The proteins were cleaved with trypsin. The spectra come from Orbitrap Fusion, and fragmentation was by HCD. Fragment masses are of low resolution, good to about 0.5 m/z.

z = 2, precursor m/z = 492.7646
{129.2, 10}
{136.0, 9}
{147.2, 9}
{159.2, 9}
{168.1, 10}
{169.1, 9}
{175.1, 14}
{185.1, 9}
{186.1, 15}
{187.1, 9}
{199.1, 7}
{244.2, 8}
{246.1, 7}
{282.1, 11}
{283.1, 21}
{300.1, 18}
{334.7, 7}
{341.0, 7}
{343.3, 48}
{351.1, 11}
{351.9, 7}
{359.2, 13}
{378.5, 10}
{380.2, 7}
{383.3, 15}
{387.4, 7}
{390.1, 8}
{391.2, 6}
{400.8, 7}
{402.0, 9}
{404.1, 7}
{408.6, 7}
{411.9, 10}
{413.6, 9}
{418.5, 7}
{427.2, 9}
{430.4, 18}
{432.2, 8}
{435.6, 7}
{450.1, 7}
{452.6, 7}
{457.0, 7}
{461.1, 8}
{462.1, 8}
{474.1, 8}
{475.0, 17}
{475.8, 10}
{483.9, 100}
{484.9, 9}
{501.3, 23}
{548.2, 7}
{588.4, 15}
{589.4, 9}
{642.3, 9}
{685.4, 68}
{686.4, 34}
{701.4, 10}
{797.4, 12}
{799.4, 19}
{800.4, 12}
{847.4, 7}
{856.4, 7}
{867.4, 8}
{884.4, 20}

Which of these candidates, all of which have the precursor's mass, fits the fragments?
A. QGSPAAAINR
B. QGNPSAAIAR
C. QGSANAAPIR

B

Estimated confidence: 99%
Annotation: 175.1 [y1], 246.1 [y2], 359.2 [y3], 430.4 [y4], 501.3 [y5], 588.4 [y6], 685.4 [y7], 343.3 [y7 2+], 799.4 [y8], 856.4 [y9], 186.1 [b2], 300.1 [b3], 168.1 [b2-H2O], 282.1 [b3-H2O], 283.1 [b3-NH3], 380.2 [b4-NH3], 483.9 [parent-H2O 2+], 686.4 [y7 isotope], 800.4 [y8 isotope]